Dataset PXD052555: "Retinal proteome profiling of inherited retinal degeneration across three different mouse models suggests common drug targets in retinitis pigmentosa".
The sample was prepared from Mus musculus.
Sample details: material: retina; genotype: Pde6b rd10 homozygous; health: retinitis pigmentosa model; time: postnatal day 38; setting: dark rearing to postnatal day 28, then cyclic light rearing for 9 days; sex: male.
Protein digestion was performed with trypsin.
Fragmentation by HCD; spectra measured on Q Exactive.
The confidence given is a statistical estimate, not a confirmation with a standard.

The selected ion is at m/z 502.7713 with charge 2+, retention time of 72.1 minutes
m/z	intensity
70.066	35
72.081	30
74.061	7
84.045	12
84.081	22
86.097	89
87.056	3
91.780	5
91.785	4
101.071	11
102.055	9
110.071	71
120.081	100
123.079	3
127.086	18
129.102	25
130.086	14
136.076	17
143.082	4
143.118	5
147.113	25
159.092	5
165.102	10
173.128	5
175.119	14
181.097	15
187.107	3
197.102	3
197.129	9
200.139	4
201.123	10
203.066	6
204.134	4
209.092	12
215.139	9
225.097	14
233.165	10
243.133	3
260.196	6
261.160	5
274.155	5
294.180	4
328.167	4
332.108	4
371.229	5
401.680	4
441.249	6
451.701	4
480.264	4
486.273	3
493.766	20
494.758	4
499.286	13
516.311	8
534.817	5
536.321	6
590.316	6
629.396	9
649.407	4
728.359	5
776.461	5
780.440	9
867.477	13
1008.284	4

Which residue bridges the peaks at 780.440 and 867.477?
Gap: 87.037 | Match: serine (S) | Residue mass: 87.032

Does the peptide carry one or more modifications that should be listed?
No, none to report.

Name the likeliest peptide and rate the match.
HSMLTIFR
P(correct): 0.99

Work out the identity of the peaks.
175.119 [y1+], 536.321 [y4+], 649.407 [y5+], 780.440 [y6+], 867.477 [y7+], 225.097 [b2+], 197.102 [a2+], 493.766 [parent-H2O++], 197.129 [int LT-H2O], 215.139 [int LT], 233.165 [int IF-CO], 261.160 [int IF], 74.061 [immonium T], 86.097 [immonium L/I], 110.071 [immonium H], 120.081 [immonium F]

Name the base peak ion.
It is immonium F at m/z 120.081: the immonium ion of phenylalanine.